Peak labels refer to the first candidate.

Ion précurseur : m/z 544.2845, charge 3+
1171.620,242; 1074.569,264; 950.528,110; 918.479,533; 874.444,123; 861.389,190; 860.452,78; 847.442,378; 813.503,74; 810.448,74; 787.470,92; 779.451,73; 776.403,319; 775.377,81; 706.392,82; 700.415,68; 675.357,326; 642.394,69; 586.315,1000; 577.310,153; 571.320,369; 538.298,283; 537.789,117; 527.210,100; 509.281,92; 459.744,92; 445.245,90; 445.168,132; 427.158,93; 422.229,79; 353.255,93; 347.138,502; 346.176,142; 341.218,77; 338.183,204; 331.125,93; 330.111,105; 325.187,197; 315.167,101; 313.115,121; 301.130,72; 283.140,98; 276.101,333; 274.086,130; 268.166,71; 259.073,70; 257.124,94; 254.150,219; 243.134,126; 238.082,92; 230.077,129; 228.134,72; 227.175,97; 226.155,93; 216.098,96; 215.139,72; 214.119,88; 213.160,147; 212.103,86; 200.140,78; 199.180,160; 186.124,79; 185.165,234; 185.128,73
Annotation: 586.315 [y11++], 918.479 [y8], 347.138 [b3], 847.442 [y7], 276.101 [b2], 675.357 [y5], 776.403 [y6], 538.298 [y4], 1074.569 [y10], 1171.620 [y11], 254.150 [internal PGV], 338.183 [y5++], 325.187 [internal PGVA], 577.310 [y11-H2O++], 537.789 [y10++], 330.111 [b3-NH3], 283.140 [b3-CH4SO], 459.744 [y8++], 509.281 [y9++], 212.103 [b2-CH4SO], 185.128 [internal AI], 228.134 [internal GVA], 301.130 [internal HY], 268.166 [internal IPG], 259.073 [b2-NH3]
Interpretation: M[+15.9949]QAIPGVAATHYISR (prob. 99%)
Elemental formula: C71H115N21O21S; Monoisotopic mass: 1629.8297 Da; Precursor error: +1.2 ppm; Cleavages seen: 10 of 14; From protein: Cell division protein FtsX (CT0315, Q8KFL1); Residues the ladder does not order: M1-Q2, Y12-R15

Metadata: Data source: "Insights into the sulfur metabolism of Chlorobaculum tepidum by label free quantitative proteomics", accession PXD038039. The sample under study is from Chlorobaculum tepidum TLS. Label-free proteomics of the green sulfur bacterium Chlorobaculum tepidum at different metabolic states: sulfur production (10 h), start (20 h) and end (40 h) of sulfur consumption after incubation. Whole cell lysates and purified extracellular sulfur globules were analysed. Conditions of this sample: material: whole cell lysate; time: 40 hours post incubation. Protease for the digest: trypsin. Ion dissociation was performed by HCD.